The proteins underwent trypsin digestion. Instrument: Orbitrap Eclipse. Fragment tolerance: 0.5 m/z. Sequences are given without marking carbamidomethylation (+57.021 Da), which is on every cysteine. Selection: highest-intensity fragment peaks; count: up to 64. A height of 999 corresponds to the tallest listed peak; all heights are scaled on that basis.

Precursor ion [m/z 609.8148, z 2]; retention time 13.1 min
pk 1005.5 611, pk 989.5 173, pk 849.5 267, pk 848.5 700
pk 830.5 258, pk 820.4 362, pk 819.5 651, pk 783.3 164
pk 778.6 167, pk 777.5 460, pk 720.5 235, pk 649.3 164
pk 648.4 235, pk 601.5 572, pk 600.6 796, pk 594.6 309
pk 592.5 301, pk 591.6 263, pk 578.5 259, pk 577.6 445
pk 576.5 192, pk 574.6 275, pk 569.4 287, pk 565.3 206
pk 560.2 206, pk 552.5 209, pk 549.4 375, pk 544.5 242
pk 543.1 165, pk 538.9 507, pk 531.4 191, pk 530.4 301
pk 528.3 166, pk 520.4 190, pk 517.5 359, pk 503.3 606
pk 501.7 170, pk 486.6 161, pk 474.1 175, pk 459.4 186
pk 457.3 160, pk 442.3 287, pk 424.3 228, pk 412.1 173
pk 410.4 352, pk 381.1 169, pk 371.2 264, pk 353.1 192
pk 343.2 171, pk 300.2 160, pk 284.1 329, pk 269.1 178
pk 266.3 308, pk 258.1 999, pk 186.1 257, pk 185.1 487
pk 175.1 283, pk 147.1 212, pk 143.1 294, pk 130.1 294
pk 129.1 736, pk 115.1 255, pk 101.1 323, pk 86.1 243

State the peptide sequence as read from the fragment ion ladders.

With m/z 609.8148 and charge 2+, the precursor has a neutral mass of 1217.615 Da.

y ladder from the C-terminus, baseline water + proton = 19.018:
y1 147.1: +128.1 = K/Q
y2 284.1: +137.0 = H
y3 412.1: +128.0 = K/Q
y4 549.4: +137.3 = H
y5 648.4: +99.0 = V
y6 777.5: +129.1 = E
y7 848.5: +71.0 = A
Intact peptide (MH+) less the final y ion: 370.1 = a stretch that the mass alone does not identify

Beginning at a proton (1.007), read the b ions from the N-terminus:
b2 143.1: +142.1 = tentatively A + A
b3 258.1: +115.0 = D
b4 371.2: +113.1 = L/I
b5 442.3: +71.1 = A

These singly charged ions give only part of the sequence: [142.1]DLAEVH(K/Q)H(K/Q). Mass does not tell L from I, so L stands for either.

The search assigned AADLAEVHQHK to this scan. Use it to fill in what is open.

- AA: calculated 142.074, observed 142.1
The peptide's calculated mass is 1217.615 Da.

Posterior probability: 99%
Assignments: [(147.1, "y1"), (284.1, "y2"), (412.1, "y3"), (549.4, "y4"), (648.4, "y5"), (777.5, "y6"), (848.5, "y7"), (538.9, "y9^2"), (143.1, "b2"), (258.1, "b3"), (371.2, "b4"), (442.3, "b5"), (129.1, "y1-H2O"), (266.3, "y2-H2O"), (830.5, "y7-H2O"), (424.3, "b5-H2O"), (115.1, "a2"), (343.2, "a4"), (600.6, "prec-H2O^2"), (86.1, "imm. L/I"), (778.6, "y6 iso1"), (849.5, "y7 iso1")]